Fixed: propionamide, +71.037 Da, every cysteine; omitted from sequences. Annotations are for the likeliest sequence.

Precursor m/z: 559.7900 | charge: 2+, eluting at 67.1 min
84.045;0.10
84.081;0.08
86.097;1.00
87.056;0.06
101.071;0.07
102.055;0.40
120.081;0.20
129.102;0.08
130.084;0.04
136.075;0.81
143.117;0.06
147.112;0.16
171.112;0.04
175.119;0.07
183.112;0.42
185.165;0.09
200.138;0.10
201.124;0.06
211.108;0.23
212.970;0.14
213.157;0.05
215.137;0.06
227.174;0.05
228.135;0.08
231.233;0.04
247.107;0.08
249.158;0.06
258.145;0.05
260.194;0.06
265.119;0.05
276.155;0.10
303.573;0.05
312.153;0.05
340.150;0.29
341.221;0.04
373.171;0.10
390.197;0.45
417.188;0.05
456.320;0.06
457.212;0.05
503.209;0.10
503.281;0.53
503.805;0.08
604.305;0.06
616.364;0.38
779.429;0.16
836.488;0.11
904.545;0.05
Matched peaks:
y1+	147.11
y2+	276.16
y3+	390.20
y4+	503.28
y5+	616.36
y6+	779.43
b2+	211.11
b3+	340.15
b4+	503.21
y1-H2O+	129.10
y1-NH3+	130.08
y2-H2O+	258.15
y3-NH3+	373.17
a1+	84.05
a2+	183.11
a3+	312.15
internal IN-CO	200.14
internal LI	227.17
internal IN	228.14
K-NH3 immonium	84.08
L/I immonium	86.10
N immonium	87.06
Q immonium	101.07
E immonium	102.06
Y immonium	136.08
Peptide call: (pyro)-QVEYLINEK
Conf.: 99%
Formula: C51H79N11O17; Monoisotopic mass: 1117.5655 Da; Matched intensity: 78%; Backbone bonds with an ion: 7 of 8; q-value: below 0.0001; From protein: Aspartate aminotransferase, cytoplasmic (GOT1, P33097); Residues: 370-378; Organism: Bos taurus; Residues whose order the peaks leave open: Q1-V2

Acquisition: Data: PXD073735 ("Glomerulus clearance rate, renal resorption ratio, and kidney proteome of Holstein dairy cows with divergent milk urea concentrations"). Origin (species): Bos taurus. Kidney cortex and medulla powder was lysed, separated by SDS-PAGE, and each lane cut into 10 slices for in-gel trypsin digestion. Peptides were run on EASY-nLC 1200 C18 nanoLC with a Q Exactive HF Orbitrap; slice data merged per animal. The sample: strain: German Holstein; material: kidney cortex and medulla; medium: total mixed ration, 15% crude protein. Proteins were subjected to digestion with trypsin. The instrument in this experiment was Q Exactive HF.